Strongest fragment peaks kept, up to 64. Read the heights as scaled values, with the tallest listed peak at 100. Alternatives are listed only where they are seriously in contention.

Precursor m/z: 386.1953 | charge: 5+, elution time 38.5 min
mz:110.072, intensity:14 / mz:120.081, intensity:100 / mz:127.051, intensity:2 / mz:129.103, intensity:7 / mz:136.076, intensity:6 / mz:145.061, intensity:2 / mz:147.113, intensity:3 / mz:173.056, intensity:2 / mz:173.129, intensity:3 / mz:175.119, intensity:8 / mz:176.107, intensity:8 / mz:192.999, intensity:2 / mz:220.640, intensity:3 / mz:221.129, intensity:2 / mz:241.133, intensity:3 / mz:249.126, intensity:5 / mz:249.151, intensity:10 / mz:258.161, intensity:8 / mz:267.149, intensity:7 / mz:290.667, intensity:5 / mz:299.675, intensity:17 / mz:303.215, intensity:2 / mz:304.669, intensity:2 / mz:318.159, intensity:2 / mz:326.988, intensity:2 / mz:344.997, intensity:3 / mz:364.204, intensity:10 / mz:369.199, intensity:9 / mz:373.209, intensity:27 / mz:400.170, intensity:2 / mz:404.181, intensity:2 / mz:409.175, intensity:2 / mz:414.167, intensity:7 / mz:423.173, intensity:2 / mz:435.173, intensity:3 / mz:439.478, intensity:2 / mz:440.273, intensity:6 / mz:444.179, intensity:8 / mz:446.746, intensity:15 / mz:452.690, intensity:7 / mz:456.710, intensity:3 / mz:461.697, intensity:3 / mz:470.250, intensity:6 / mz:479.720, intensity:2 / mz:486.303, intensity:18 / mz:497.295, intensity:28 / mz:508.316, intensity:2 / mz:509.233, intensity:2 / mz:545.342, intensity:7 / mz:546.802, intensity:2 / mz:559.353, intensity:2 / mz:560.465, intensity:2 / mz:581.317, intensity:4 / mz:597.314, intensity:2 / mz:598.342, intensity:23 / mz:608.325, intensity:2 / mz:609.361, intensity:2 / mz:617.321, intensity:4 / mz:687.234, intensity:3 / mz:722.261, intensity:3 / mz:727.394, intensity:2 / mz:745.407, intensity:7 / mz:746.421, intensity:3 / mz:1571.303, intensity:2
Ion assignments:
110.072 → imm. H
120.081 → imm. F
129.103 → y1-18
145.061 → a2
147.113 → y1
173.056 → b2
220.640 → y3^2
221.129 → int. FT-28
249.126 → int. FT
249.151 → y4^2
290.667 → y5-18^2
299.675 → y5^2
303.215 → y2
364.204 → y6-18^2
373.209 → y6^2
409.175 → b8-18^2
440.273 → y3
446.746 → y7^2
452.690 → b9-18^2
461.697 → b9^2
497.295 → y4
509.233 → b10-18^2
546.802 → y9^2
581.317 → y5-17
598.342 → y5
722.261 → b7
727.394 → y6-18
745.407 → y6
Best match: N(+0.98)GGSMHHLSLFFTGHRK - high, 99%
Molecular formula: C85H127N27O23S
Calculated monoisotopic mass: 1925.9319 Da
Precursor mass error: +4.3 ppm
Protein: Regulator of G-protein signaling 3 (RGS3, P49796)
Measured neutral mass: 1925.940 Da
Order not shown by the fragments: N1-G2, G3-H7

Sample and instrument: Derived from Homo sapiens. Digested with trypsin. The peptide ions were fragmented by HCD.